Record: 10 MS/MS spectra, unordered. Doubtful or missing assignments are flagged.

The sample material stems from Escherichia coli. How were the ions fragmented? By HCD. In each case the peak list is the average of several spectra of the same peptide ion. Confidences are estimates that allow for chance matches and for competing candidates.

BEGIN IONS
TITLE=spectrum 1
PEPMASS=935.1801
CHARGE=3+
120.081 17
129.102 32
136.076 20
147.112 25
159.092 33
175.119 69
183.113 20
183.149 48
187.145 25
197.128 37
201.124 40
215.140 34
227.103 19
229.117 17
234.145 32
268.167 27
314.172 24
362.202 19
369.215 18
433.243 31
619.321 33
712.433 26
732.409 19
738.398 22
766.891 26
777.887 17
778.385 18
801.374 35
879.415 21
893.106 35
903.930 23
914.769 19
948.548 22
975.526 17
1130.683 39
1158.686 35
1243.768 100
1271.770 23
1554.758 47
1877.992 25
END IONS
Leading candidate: LTATLEALIPLLPPEYASGVIWAQSK with a sodium ion in place of a proton (+21.982 Da) (unlocalised) (prob. 90%)
Species: Escherichia coli
Fragment annotation: 129.102 [y1-H2O], 136.076 [imm Y], 147.112 [y1], 159.092 [imm W], 187.145 [a2], 197.128 [b2-H2O], 215.140 [b2], 234.145 [y2], 268.167 [b3-H2O], 362.202 [y3], 369.215 [b4-H2O], 433.243 [y4], 619.321 [y5], 732.409 [y6], 766.891 [y14 2+], 948.548 [b9], 975.526 [y9], 1130.683 [a11], 1158.686 [b11], 1243.768 [a12], 1271.770 [b12]

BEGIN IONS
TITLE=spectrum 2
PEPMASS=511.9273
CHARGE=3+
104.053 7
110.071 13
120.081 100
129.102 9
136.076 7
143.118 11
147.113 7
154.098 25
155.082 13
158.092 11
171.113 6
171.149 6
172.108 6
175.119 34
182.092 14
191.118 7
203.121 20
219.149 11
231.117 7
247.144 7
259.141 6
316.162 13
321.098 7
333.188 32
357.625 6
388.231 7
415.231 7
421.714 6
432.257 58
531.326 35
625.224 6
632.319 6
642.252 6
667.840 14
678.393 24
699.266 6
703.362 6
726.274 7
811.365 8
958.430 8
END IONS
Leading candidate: QAAFSDTIFVVGTR plus a sodium ion in place of a proton (+21.982 Da), site not determined (prob. 99%)
Species: Escherichia coli
Fragment annotation: 120.081 [imm F], 158.092 [y1-NH3], 172.108 [a2], 175.119 [y1], 182.092 [b2-H2O], 219.149 [FV-CO internal], 247.144 [FV internal], 259.141 [y2-NH3], 316.162 [y3-NH3], 333.188 [y3], 415.231 [y4-NH3], 432.257 [y4], 531.326 [y5], 625.224 [b6-NH3], 632.319 [y11 2+], 642.252 [b6], 667.840 [y12 2+], 678.393 [y6], 703.362 [y13 2+], 726.274 [b7-NH3]

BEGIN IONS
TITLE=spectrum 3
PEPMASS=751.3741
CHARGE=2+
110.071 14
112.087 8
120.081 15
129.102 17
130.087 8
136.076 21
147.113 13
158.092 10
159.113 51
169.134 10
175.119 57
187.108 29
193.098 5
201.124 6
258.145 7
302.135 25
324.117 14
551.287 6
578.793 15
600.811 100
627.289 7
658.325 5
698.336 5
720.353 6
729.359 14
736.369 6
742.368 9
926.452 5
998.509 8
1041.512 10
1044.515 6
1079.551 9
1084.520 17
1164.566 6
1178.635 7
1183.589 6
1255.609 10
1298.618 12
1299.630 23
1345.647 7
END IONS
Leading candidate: SVDVGTWIAGVGYR with a sodium ion in place of a proton (+21.982 Da); the site is not settled (prob. 90%)
Species: Escherichia coli
Fragment annotation: 112.087 [imm R-NH3], 136.076 [imm Y], 158.092 [y1-NH3], 159.113 [a2], 175.119 [y1], 187.108 [b2], 258.145 [VGT internal], 324.117 [b3], 658.325 [y12 2+], 742.368 [precursor-H2O 2+], 1164.566 [b12], 1178.635 [y11], 1298.618 [y12-NH3]

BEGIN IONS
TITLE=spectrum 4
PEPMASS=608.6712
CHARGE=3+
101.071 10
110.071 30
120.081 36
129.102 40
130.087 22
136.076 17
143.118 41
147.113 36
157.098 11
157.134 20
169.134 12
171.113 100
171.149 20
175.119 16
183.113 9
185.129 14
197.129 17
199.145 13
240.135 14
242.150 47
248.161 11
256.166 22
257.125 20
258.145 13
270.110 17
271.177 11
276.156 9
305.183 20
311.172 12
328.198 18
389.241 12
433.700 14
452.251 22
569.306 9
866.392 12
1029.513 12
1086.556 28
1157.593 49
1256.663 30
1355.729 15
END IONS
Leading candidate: LGAAGVVVAGSGVQAIFGTK and a sodium ion in place of a proton (+21.982 Da), position not fixed by the fragments (prob. 90%)
Species: Escherichia coli
Fragment annotation: 101.071 [imm Q], 120.081 [imm F], 129.102 [GV-CO internal], 143.118 [a2], 157.098 [GV internal], 157.134 [AI-CO internal], 171.113 [b2], 171.149 [VV-CO internal], 185.129 [AI internal], 199.145 [VV internal], 242.150 [b3], 256.166 [GVV internal], 257.125 [GAAG internal], 569.306 [y5-H2O], 1086.556 [y11], 1157.593 [y12], 1256.663 [y13], 1355.729 [y14]

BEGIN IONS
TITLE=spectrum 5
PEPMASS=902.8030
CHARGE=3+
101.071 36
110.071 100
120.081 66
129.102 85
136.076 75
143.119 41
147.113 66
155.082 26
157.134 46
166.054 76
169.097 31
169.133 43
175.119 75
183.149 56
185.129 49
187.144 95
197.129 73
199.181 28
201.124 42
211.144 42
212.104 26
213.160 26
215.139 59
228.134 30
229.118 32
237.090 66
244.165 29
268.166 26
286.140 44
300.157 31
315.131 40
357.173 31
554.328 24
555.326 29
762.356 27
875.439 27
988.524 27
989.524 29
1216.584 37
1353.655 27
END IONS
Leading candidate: LTAQDIAEATIIIHSVAVTPEDNER (prob. 60%)
Fragment annotation: 101.071 [imm Q], 110.071 [imm H], 175.119 [y1], 187.144 [a2], 197.129 [b2-H2O], 215.139 [b2], 268.166 [b3-H2O], 286.140 [y2-H2O], 300.157 [DIA internal], 315.131 [AQD internal], 357.173 [QDI internal], 988.524 [y18-H2O 2+], 1216.584 [y11], 1353.655 [y12]

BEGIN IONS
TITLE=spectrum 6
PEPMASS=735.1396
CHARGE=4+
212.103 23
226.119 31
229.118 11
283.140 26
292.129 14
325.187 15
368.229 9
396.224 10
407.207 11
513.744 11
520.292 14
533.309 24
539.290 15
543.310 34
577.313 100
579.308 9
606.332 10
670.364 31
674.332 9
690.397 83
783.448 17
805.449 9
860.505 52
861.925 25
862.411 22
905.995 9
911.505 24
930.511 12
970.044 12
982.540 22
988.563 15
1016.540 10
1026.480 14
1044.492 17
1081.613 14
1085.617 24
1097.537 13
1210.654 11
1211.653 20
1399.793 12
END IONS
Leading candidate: IAMTWAYSPSYGKPLSVPQGIIGLMTR (prob. 90%)
PTMs: none; Elemental formula: C135H213N33O36S2; Bonds covered: 8 of 26; Species: Escherichia coli
Fragment annotation: 226.119 [PQ internal], 283.140 [PQG internal], 325.187 [VPQ internal], 396.224 [PQGI internal], 407.207 [y3], 520.292 [y4], 543.310 [y10 2+], 577.313 [y5], 674.332 [b6], 690.397 [y6], 860.505 [y8], 988.563 [y9], 1085.617 [y10]

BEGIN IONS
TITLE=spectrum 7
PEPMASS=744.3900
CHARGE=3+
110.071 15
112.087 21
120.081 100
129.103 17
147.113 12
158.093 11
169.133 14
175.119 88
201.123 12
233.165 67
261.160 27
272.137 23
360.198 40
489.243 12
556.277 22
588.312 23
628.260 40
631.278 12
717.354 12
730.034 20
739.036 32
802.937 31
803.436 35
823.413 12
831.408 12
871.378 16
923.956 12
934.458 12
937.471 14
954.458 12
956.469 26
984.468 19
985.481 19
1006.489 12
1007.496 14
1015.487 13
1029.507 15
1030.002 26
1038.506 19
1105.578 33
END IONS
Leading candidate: IFTEDGVSIPVT[Carbamyl]VIEVEANR (prob. 90%)
PTMs: carbamylation on T12; Elemental formula: C98H159N25O34; Bonds covered: 6 of 19; Species: Escherichia coli
Fragment annotation: 112.087 [imm R-NH3], 120.081 [imm F], 158.093 [y1-NH3], 175.119 [y1], 201.123 [SI internal], 233.165 [a2], 261.160 [b2], 272.137 [y2-NH3], 360.198 [y3], 489.243 [y4], 588.312 [y5], 717.354 [y6]

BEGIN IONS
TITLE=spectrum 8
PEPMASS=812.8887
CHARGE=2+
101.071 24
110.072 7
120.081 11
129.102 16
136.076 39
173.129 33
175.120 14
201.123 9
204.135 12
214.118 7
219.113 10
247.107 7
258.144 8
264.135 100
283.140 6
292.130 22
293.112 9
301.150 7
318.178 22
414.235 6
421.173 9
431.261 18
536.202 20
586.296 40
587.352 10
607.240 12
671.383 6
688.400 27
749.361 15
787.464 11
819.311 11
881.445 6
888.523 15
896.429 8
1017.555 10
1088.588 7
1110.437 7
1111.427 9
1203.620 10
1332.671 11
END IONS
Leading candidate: [Carboxymethyl]-AYEDAETVTGVINGK (prob. 99%)
PTMs: carboxymethylation on the N-terminus; Elemental formula: C69H109N17O28; Bonds covered: 11 of 14; Species: Escherichia coli
Fragment annotation: 129.102 [y1-H2O], 136.076 [imm Y], 204.135 [y2], 258.144 [VTG internal], 293.112 [b2], 301.150 [y3-NH3], 318.178 [y3], 414.235 [y4-NH3], 431.261 [y4], 587.352 [y6], 671.383 [y7-NH3], 688.400 [y7], 787.464 [y8], 888.523 [y9], 1017.555 [y10], 1088.588 [y11], 1203.620 [y12], 1332.671 [y13]

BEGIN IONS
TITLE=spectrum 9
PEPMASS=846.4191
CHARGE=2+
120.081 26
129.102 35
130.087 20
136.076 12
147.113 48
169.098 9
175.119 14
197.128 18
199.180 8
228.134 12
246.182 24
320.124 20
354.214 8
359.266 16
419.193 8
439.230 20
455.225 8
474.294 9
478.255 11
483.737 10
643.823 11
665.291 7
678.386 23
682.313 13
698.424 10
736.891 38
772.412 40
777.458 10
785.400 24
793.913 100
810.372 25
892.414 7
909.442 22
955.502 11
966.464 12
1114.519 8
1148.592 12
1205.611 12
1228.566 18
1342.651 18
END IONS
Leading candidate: [Succinyl]-ALMAGNEQVGFDLVK (prob. 99%)
PTMs: succinylation on the N-terminus; Elemental formula: C74H118N18O25S; Bonds covered: 8 of 14; Species: Escherichia coli
Fragment annotation: 120.081 [imm F], 129.102 [y1-H2O], 130.087 [y1-NH3], 147.113 [y1], 246.182 [y2], 320.124 [GFD internal], 359.266 [y3], 419.193 [VGFD internal], 474.294 [y4], 678.386 [y6], 777.458 [y7], 1148.592 [y10], 1205.611 [y11]

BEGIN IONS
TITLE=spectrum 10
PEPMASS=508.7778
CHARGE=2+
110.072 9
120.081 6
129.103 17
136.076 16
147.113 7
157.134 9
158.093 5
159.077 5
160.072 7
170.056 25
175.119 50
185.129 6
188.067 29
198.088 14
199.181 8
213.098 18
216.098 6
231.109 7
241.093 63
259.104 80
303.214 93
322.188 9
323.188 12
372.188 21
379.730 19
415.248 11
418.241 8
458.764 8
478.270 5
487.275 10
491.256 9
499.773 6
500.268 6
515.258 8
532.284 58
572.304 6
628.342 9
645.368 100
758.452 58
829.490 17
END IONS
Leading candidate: [Carbamyl]-GSALINDKR (prob. 99%)
PTMs: carbamylation on the N-terminus; Elemental formula: C41H73N15O15; Bonds covered: 8 of 8; Species: Escherichia coli
Fragment annotation: 157.134 [AL-CO internal], 158.093 [y1-NH3], 159.077 [SA internal], 160.072 [a2], 170.056 [b2-H2O], 175.119 [y1], 185.129 [AL internal], 188.067 [b2], 231.109 [a3], 241.093 [b3-H2O], 259.104 [b3], 303.214 [y2], 323.188 [y5 2+], 372.188 [b4], 379.730 [y6 2+], 415.248 [y7 2+], 418.241 [y3], 458.764 [y8 2+], 499.773 [precursor-H2O 2+], 500.268 [precursor-NH3 2+], 515.258 [y4-NH3], 532.284 [y4], 628.342 [y5-NH3], 645.368 [y5], 758.452 [y6], 829.490 [y7]